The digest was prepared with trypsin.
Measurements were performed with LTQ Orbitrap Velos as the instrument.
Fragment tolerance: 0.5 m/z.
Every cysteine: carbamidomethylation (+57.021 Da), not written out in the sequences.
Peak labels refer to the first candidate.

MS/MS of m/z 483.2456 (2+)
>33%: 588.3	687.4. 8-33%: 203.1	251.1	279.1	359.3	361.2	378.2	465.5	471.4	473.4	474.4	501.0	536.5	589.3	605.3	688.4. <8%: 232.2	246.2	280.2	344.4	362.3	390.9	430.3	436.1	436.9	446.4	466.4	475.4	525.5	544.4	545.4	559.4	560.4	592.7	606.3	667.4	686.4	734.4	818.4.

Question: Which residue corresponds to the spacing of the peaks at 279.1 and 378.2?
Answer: It works out to 99.1, which fits valine (V) (residue mass 99.1).

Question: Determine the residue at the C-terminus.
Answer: R, arginine.

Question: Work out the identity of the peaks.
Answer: 232.2 = y2; 361.2 = y3; 588.3 = y5; 687.4 = y6; 344.4 = y6(2+); 818.4 = y7; 279.1 = b2; 378.2 = b3; 605.3 = b5; 734.4 = b6; 251.1 = a2; 362.3 = y3 isotope; 589.3 = y5 isotope; 688.4 = y6 isotope

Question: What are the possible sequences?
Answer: FMVNIEGR, probability 99%

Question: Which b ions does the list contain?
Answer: b2, b3, b5 and b6.

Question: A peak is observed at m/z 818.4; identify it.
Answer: That peak, m/z 818.4, is y7: the last 7 residues (MVNIEGR), charge 1+.